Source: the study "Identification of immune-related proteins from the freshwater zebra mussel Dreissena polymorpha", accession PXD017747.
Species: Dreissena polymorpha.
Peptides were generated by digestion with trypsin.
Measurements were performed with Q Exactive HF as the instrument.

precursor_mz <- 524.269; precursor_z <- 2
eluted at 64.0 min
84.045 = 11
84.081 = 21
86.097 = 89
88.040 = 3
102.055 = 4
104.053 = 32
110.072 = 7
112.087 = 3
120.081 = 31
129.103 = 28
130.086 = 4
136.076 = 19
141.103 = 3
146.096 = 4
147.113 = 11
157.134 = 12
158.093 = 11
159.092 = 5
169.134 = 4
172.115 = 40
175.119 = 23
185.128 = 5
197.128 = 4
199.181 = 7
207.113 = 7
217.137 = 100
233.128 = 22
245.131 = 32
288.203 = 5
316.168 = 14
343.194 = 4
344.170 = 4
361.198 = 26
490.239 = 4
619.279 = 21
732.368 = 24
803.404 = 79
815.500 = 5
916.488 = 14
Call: MLAIEEWR (very high, 99%)
Theoretical neutral mass: 1046.5219 Da
Intensity explained: 69%
Bond coverage: 7 of 7
Identified fragments: immonium E-H2O 84.045, immonium L/I 86.097, immonium E 102.055, immonium M 104.053, immonium R-NH3 112.087, internal LA-CO 157.134, y1-NH3 158.093, immonium W 159.092, y1 175.119, internal LA 185.128, a2 217.137, b2 245.131, b3 316.168, y2-NH3 344.170, y2 361.198, y3 490.239, y4 619.279, y5 732.368, y6 803.404, y7 916.488